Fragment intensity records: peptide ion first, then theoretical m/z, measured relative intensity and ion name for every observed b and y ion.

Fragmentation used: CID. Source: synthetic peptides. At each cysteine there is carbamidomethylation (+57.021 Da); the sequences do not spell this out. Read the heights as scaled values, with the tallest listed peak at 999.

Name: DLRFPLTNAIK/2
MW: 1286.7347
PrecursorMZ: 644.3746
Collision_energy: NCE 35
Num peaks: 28
229.118 7 b2
260.197 25 y2
315.174 7 b5(2+)
330.208 1 y6(2+)
331.234 17 y3
378.734 3 y7(2+)
385.219 42 b3
422.240 5 b7(2+)
445.277 17 y4
452.269 3 y8(2+)
479.261 56 b8(2+)
514.780 207 b9(2+)
530.319 51 y9(2+)
532.288 33 b4
546.325 22 y5
571.322 28 b10(2+)
586.861 999 y10(2+)
629.341 34 b5
659.409 5 y6
742.425 43 b6
756.461 66 y7
843.472 38 b7
903.530 56 y8
957.515 39 b8
1028.552 174 b9
1059.631 6 y9
1141.636 188 b10
1172.715 1 y10

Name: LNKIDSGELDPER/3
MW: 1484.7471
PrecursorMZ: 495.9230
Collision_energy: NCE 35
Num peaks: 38
175.119 21 y1
201.111 130 y3(2+)
228.134 59 b2
235.160 1 b4(2+)
258.624 56 y4(2+)
292.674 8 b5(2+)
304.162 28 y2
315.166 162 y5(2+)
336.190 3 b6(2+)
356.229 50 b3
364.701 16 b7(2+)
379.688 18 y6(2+)
401.214 999 y3
408.198 19 y7(2+)
429.222 339 b8(2+)
451.714 51 y8(2+)
469.313 54 b4
485.764 221 b9(2+)
509.228 11 y9(2+)
516.241 750 y4
543.277 580 b10(2+)
565.770 49 y10(2+)
584.340 88 b5
591.804 3 b11(2+)
629.325 581 y5
629.817 581 y11(2+)
656.325 12 b12(2+)
671.372 42 b6
686.839 242 y12(2+)
728.394 45 b7
758.368 28 y6
815.389 12 y7
857.436 319 b8
902.421 7 y8
970.520 24 b9
1017.448 1 y9
1085.547 32 b10
1130.532 1 y10

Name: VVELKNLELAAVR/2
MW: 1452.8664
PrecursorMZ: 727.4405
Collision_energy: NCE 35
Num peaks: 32
274.187 27 y2
328.187 159 b3
342.208 24 b6(2+)
345.224 60 y3
386.240 1 y7(2+)
398.750 7 b7(2+)
416.262 76 y4
441.271 123 b4
443.261 7 y8(2+)
507.309 72 y9(2+)
529.346 167 y5
555.332 18 b10(2+)
563.851 286 y10(2+)
569.366 35 b5
590.850 9 b11(2+)
628.372 271 y11(2+)
640.385 11 b12(2+)
658.388 206 y6
677.906 115 y12(2+)
683.409 116 b6
771.472 217 y7
796.493 66 b7
885.515 999 y8
925.535 64 b8
1013.610 347 y9
1038.619 42 b9
1109.656 49 b10
1126.694 124 y10
1180.694 17 b11
1255.737 99 y11
1279.762 49 b12
1354.805 1 y12

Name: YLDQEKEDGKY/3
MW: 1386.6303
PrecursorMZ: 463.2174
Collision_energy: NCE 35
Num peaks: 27
182.081 27 y1
184.102 2 y3(2+)
241.616 2 y4(2+)
277.155 85 b2
306.137 1 y5(2+)
310.176 5 y2
367.198 39 y3
370.185 15 y6(2+)
389.193 4 b6(2+)
392.182 15 b3
434.706 14 y7(2+)
453.714 56 b7(2+)
482.225 19 y4
498.735 37 y8(2+)
511.227 23 b8(2+)
520.240 3 b4
539.738 4 b9(2+)
556.249 999 y9(2+)
611.267 24 y5
612.791 182 y10(2+)
649.283 7 b5
739.362 4 y6
777.378 2 b6
868.405 4 y7
906.420 1 b7
1021.447 1 b8
1078.469 1 b9

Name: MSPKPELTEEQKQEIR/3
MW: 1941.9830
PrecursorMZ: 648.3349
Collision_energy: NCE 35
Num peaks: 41
209.126 5 y3(2+)
219.080 12 b2
271.144 7 b5(2+)
273.156 6 y4(2+)
288.203 61 y2
316.133 9 b3
337.203 17 y5(2+)
401.233 46 y6(2+)
417.246 39 y3
444.228 11 b4
465.754 42 y7(2+)
507.252 13 b9(2+)
530.275 29 y8(2+)
541.280 24 b5
545.304 110 y4
571.774 25 b10(2+)
580.799 41 y9(2+)
635.803 37 b11(2+)
637.341 116 y10(2+)
670.323 10 b6
673.399 52 y5
701.862 16 y11(2+)
750.389 999 y12(2+)
783.407 11 b7
801.458 34 y6
814.436 62 y13(2+)
828.401 49 b14(2+)
862.963 240 y14(2+)
884.455 35 b8
884.943 35 b15(2+)
906.479 77 y15(2+)
930.500 28 y7
1013.497 9 b9
1059.543 34 y8
1142.540 18 b10
1160.591 6 y9
1270.598 8 b11
1273.675 1 y10
1402.717 1 y11
1499.770 2 y12
1526.752 1 b13

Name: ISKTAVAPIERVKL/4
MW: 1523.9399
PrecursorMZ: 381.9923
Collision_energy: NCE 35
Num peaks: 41
132.102 2 y1
165.113 1 b3(2+)
172.460 1 y4(3+)
201.123 8 b2
215.475 2 y5(3+)
251.155 5 b5(2+)
253.169 1 y6(3+)
258.187 5 y4(2+)
260.197 2 y2
285.520 83 y7(3+)
300.689 21 b6(2+)
309.199 48 y8(3+)
329.218 5 b3
336.208 29 b7(2+)
342.222 11 y9(3+)
359.265 3 y3
365.901 1 y10(3+)
389.568 1 b11(3+)
399.584 1 y11(3+)
427.777 447 y7(2+)
430.266 2 b4
441.276 1 b9(2+)
442.282 62 y12(3+)
463.295 230 y8(2+)
465.289 205 b13(3+)
471.293 999 y13(3+)
501.303 13 b5
505.798 2 b10(2+)
512.829 63 y9(2+)
515.366 4 y4
548.348 24 y10(2+)
598.872 61 y11(2+)
600.372 25 b6
633.382 2 b12(2+)
644.409 8 y5
671.409 9 b7
697.430 1 b13(2+)
757.493 1 y6
768.461 1 b8
854.546 4 y7
925.583 1 y8

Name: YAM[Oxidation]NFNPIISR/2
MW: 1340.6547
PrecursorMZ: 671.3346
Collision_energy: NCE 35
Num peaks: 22
235.108 22 b2
262.151 430 y2
293.190 4 y5(2+)
350.211 3 y6(2+)
375.235 281 y3
382.143 159 b3
488.319 42 y4
496.186 98 b4
554.284 799 y9(2+)
585.372 943 y5
589.803 127 y10(2+)
643.254 340 b5
699.415 999 y6
757.297 234 b6
846.483 301 y7
854.350 15 b7
960.526 487 y8
967.434 108 b8
1080.518 257 b9
1107.562 68 y9
1167.550 26 b10
1178.599 7 y10

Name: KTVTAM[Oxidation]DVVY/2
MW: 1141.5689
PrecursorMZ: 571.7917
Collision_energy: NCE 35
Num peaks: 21
182.081 882 y1
230.150 29 b2
251.155 57 b5(2+)
281.150 377 y2
329.218 245 b3
380.218 88 y3
382.186 35 b7(2+)
430.266 33 b4
431.721 75 b8(2+)
481.255 794 b9(2+)
495.245 66 y4
501.303 55 b5
642.280 13 y5
648.339 26 b6
713.317 32 y6
763.365 58 b7
814.365 40 y7
862.434 285 b8
913.434 40 y8
961.502 999 b9
1014.481 63 y9